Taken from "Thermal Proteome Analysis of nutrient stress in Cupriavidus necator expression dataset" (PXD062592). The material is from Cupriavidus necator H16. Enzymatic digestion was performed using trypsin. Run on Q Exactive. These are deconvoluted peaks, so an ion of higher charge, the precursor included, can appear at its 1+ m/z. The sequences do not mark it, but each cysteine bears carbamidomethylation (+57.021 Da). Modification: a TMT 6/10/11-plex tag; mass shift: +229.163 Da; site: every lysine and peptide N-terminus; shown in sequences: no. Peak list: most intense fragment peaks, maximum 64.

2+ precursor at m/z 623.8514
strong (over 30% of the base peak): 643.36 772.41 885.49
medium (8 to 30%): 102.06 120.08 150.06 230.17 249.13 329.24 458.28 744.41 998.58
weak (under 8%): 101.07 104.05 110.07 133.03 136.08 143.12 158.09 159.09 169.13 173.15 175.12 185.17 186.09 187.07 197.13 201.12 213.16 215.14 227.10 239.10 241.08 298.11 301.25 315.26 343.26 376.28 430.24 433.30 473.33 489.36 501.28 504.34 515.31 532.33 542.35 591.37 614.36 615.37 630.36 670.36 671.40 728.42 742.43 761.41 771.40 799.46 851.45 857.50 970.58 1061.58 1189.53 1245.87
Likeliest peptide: VEGQELLVM
Match probability: 99%
Also possible: none
Molecular formula: C52[13C]4H96N11[15N]O17S
Monoisotopic mass: 1245.6842 Da
Precursor error: +3.3 ppm
Intensity explained: 73%
Backbone bonds with an ion: 8 of 8
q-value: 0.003
Protein match: Co-chaperonin GroES (groES, Q0KDR8)
Precursor neutral mass: 1245.688 Da
Order not shown by the fragments: none
Annotation: 101.07 -> immonium Q | 102.06 -> immonium E | 104.05 -> immonium M | 150.06 -> y1+ | 158.09 -> internal GQ-CO | 185.17 -> internal LV-CO | 186.09 -> internal GQ | 187.07 -> internal EG | 213.16 -> internal LV | 230.17 -> intact tag | 249.13 -> y2+ | 301.25 -> a1+ | 329.24 -> b1+ | 458.28 -> b2+ | 515.31 -> b3+ | 615.37 -> a4+ | 643.36 -> b4+ | 744.41 -> a5+ | 771.40 -> y7-H2O+ | 772.41 -> b5+ | 857.50 -> a6+ | 885.49 -> b6+ | 970.58 -> a7+ | 998.58 -> b7+